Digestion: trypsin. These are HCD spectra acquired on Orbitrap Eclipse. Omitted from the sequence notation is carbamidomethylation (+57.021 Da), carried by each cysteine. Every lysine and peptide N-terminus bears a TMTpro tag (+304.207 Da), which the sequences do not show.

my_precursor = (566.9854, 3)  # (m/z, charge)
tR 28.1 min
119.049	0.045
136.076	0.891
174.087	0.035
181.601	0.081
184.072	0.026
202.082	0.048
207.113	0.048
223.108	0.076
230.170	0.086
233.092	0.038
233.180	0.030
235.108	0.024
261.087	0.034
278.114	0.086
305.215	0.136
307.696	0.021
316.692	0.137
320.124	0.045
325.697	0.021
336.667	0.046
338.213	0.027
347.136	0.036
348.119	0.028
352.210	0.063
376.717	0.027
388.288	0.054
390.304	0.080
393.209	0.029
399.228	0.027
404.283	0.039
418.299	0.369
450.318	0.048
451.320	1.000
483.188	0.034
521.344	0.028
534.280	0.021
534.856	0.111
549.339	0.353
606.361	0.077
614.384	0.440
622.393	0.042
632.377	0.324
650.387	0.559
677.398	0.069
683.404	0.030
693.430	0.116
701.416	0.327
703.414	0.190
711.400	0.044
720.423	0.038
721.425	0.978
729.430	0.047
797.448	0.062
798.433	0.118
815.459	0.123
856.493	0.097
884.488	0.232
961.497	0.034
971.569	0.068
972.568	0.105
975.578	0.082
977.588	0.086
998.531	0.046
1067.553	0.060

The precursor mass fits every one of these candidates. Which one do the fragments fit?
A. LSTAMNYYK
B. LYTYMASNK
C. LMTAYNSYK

Choice C (LMTAYNSYK). Matched b and y ions: 4 for A, 2 for B and 11 for C.

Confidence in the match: very strong, 99%
Annotation: 451.320 = y1 | 721.425 = b4 | 136.076 = Y immonium | 650.387 = b3 | 614.384 = y2 | 418.299 = b1 | 549.339 = b2 | 701.416 = y3 | 632.377 = b3-H2O | 884.488 = b5 | 703.414 = b4-H2O | 305.215 = cleaved tag | 815.459 = y4 | 798.433 = y4-NH3 | 693.430 = a4 | 856.493 = a5 | 278.114 = int YN | 390.304 = a1 | 797.448 = y4-H2O | 1067.553 = b7-H2O | 207.113 = int AY-CO | 202.082 = int NS | 998.531 = b6 | 622.393 = a3 | 174.087 = int NS-CO | 961.497 = y5-NH3 | 683.404 = y3-H2O | 521.344 = a2 | 399.228 = y4-H2O 2+ | 184.072 = int NS-H2O | 235.108 = int AY | 307.696 = y2 2+